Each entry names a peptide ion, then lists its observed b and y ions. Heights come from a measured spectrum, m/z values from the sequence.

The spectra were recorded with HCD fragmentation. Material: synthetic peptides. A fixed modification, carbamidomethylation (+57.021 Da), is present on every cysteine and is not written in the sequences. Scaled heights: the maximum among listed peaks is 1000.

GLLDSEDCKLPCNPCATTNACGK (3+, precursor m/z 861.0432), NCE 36
```
147.113[60] y1
171.113[410] b2
204.134[220] y2
284.197[140] b3
364.165[500] y3
399.224[100] b4
435.202[320] y4
486.256[30] b5
491.708[30] y9^2+
540.234[340] y10^2+
549.245[330] y5
615.298[40] b6
650.293[410] y6
725.797[80] y13^2+
730.325[50] b7
751.340[490] y7
782.339[20] y14^2+
822.377[520] y8
846.387[20] y15^2+
890.356[50] b8
926.402[30] y16^2+
982.408[320] y9
1018.451[100] b9
1048.437[10] y18^2+
1079.461[1000] y10
1131.535[290] b10
1149.466[20] y20^2+
1193.504[150] y11
1353.534[50] y12
1388.618[20] b12
1450.587[370] y13
1502.661[20] b13
1563.671[40] y14
```

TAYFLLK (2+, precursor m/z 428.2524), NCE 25
```
147.113[60] y1
173.092[420] b2
260.197[100] y2
336.155[30] b3
342.210[50] y5^2+
373.281[90] y3
377.729[20] y6^2+
520.349[190] y4
683.413[1000] y5
754.450[230] y6
```

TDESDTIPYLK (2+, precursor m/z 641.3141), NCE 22
```
147.113[90] y1
217.082[500] b2
260.197[40] y2
346.124[230] b3
423.260[30] y3
433.157[90] b4
520.313[1000] y4
533.277[80] y9^2+
548.183[90] b5
590.790[30] y10^2+
633.397[130] y5
649.231[80] b6
734.445[180] y6
762.315[170] b7
849.472[250] y7
936.504[500] y8
1022.431[20] b9
1065.546[440] y9
1135.515[30] b10
1180.573[50] y10
```

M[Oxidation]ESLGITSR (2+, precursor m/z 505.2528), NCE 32
```
175.119[80] y1
262.151[90] y2
277.085[450] b2
363.199[390] y3
364.117[210] b3
476.283[150] y4
533.304[1000] y5
534.223[20] b5
646.388[460] y6
733.420[880] y7
862.463[150] y8
```

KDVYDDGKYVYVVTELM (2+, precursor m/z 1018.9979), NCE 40
```
150.058[300] y1
244.129[320] b2
263.142[1000] y2
343.198[370] b3
506.261[190] b4
542.751[140] b9^2+
592.285[170] b10^2+
621.288[270] b5
673.817[50] b11^2+
723.351[40] b12^2+
736.315[250] b6
793.336[120] b7
921.431[260] b8
1084.495[180] b9
1183.563[150] b10
1346.626[30] b11
```

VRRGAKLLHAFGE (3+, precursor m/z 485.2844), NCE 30
```
148.060[329] y1
205.082[278] y2
206.643[13] b3^2+
270.672[13] b5^2+
334.719[25] b6^2+
352.150[240] y3
391.261[25] b7^2+
412.278[63] b3
423.187[51] y4
447.803[89] b8^2+
516.333[709] b9^2+
551.851[1000] b10^2+
560.246[25] y5
625.386[177] b11^2+
653.896[152] b12^2+
673.330[25] y6
```

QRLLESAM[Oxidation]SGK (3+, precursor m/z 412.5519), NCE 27
```
147.113[130] y1
199.629[70] b3^2+
204.134[110] y2
255.123[60] y5^2+
256.171[60] b4^2+
285.167[200] b2
291.166[390] y3
298.639[120] y6^2+
320.692[100] b5^2+
364.208[30] b6^2+
398.251[730] b3
438.202[530] y4
509.239[480] y5
511.335[720] b4
554.295[40] y10^2+
596.271[1000] y6
640.378[330] b5
725.313[310] y7
727.410[80] b6
798.447[50] b7
```

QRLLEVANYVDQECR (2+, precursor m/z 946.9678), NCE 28
```
175.119[130] y1
285.167[50] b2
335.150[310] y2
544.298[40] b9^2+
592.251[1000] y4
640.378[150] b5
707.278[60] y5
739.446[60] b6
924.526[50] b8
1083.452[80] y8
1154.490[130] y9
1186.658[90] b10
1253.558[170] y10
1301.685[760] b11
1382.600[50] y11
1495.685[70] y12
1558.786[230] b13
1608.769[100] y13
1718.817[50] b14
```

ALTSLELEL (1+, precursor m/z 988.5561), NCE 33
```
132.102[40] y1
185.128[1000] b2
261.145[160] y2
286.176[680] b3
373.208[720] b4
374.229[100] y3
486.292[560] b5
503.271[20] y4
615.335[980] b6
728.419[200] b7
857.461[40] b8
```

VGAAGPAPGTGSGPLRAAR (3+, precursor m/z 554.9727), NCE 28
```
157.097[100] b2
175.119[20] y1
228.134[200] b3
299.171[80] b4
356.193[70] b5
442.757[10] y9^2+
521.791[20] y11^2+
524.283[20] b7
570.318[560] y12^2+
605.836[70] y13^2+
654.363[960] y14^2+
673.862[10] b16^2+
682.873[1000] y15^2+
718.392[340] y16^2+
753.910[90] y17^2+
782.421[260] y18^2+
```

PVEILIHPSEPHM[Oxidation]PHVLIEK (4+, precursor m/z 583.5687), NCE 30
```
147.113[472] y1
197.128[566] b2
276.155[245] y2
326.171[358] b3
401.745[245] b7^2+
418.255[264] y7^2+
439.255[302] b4
450.579[113] b12^3+
499.590[189] b13^3+
502.324[113] y4
510.598[604] y13^3+
552.339[547] b5
556.284[94] y14^3+
577.628[113] b15^3+
601.392[76] y5
608.829[566] y10^2+
610.650[208] b16^3+
648.345[94] b17^3+
665.423[283] b6
669.368[94] y17^3+
712.382[472] y18^3+
765.393[1000] y13^2+
833.922[283] y14^2+
835.504[642] y7
890.464[189] y15^2+
947.006[76] y16^2+
982.539[94] y8
```

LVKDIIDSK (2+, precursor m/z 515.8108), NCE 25
```
147.113[60] y1
213.160[330] b2
234.145[1000] y2
341.255[30] b3
349.172[90] y3
409.735[920] y7^2+
456.282[90] b4
459.269[280] y8^2+
462.256[80] y4
569.366[100] b5
575.340[110] y5
682.450[50] b6
690.367[420] y6
797.477[450] b7
818.462[860] y7
884.509[30] b8
917.530[70] y8
```

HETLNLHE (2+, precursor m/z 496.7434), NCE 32
```
148.060[20] y1
267.109[720] b2
285.119[1000] y2
368.156[110] b3
398.203[120] y3
423.217[200] b7^2+
481.241[80] b4
512.246[100] y4
595.283[450] b5
625.330[60] y5
708.367[940] b6
726.378[320] y6
855.421[280] y7
```

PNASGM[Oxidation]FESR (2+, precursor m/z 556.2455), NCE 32
```
175.119[100] y1
212.103[1000] b2
262.151[430] y2
283.140[400] b3
391.194[140] y3
538.262[260] y4
685.297[60] y5
742.319[480] y6
829.351[690] y7
900.388[710] y8
1014.431[830] y9
```